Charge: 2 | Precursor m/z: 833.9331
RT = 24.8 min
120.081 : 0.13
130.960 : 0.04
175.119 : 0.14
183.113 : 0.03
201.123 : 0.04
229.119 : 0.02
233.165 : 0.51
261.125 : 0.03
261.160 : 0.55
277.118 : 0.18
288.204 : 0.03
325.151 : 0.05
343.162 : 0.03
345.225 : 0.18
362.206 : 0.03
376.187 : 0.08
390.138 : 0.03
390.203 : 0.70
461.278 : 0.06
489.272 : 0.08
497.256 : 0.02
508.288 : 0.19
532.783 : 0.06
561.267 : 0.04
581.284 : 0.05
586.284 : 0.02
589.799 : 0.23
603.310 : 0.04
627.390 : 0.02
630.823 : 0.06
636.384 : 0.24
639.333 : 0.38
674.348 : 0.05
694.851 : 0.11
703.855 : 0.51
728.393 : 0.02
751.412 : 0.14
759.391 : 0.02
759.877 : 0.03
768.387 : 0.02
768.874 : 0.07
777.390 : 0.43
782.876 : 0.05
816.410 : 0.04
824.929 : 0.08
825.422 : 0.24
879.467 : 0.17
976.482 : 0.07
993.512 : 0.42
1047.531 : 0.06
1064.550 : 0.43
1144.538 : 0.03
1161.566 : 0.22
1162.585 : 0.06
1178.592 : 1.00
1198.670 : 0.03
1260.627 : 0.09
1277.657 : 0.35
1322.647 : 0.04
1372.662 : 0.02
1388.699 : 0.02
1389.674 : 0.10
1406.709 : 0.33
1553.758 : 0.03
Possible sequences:
1. IFEVNANQDKYGIR (99%)
Modified residues: none; Formula: C74H115N21O23; Theoretical neutral mass: 1665.8475 Da; Error: +2.5 ppm; Intensity explained: 95%; From protein: histidine kinase (Celly_1787, F0RBX6); Species: Cellulophaga lytica; Precursor neutral mass: 1665.852 Da; Order not fixed by the main ion series: none
Marked peaks: 175.119 -> y1, 288.204 -> y2, 345.225 -> y3, 508.288 -> y4, 636.384 -> y5, 751.412 -> y6, 879.467 -> y7, 993.512 -> y8, 497.256 -> y8++, 1064.550 -> y9, 532.783 -> y9++, 1178.592 -> y10, 589.799 -> y10++, 1277.657 -> y11, 639.333 -> y11++, 1406.709 -> y12, 703.855 -> y12++, 1553.758 -> y13, 777.390 -> y13++, 261.160 -> b2, 390.203 -> b3, 489.272 -> b4, 603.310 -> b5, 674.348 -> b6, 1322.647 -> b11, 976.482 -> y8-NH3, 1047.531 -> y9-NH3, 1161.566 -> y10-NH3, 581.284 -> y10-NH3++, 1260.627 -> y11-NH3, 630.823 -> y11-NH3++, 1388.699 -> y12-H2O, 1389.674 -> y12-NH3, 694.851 -> y12-H2O++, 768.387 -> y13-H2O++, 768.874 -> y13-NH3++, 586.284 -> b5-NH3, 233.165 -> a2, 362.206 -> a3, 461.278 -> a4, 824.929 -> prec-H2O++, 825.422 -> prec-NH3++, 201.123 -> internal-EV-CO, 229.119 -> internal-EV, 277.118 -> internal-FE, 325.151 -> internal-EVN-H2O, 343.162 -> internal-EVN, 376.187 -> internal-FEV, 120.081 -> imm(F)

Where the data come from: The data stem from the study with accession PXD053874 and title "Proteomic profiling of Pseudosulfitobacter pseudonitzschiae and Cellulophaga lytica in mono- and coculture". Species listed for the study: Cellulophaga lytica and Pseudosulfitobacter pseudonitzschiae. Recorded for this sample: material: cells from agar colonies; medium: RMAR agar (1.2% agar). The peptides result from digestion with trypsin. Tandem mass spectra were obtained on Orbitrap Exploris 480 by means of HCD fragmentation.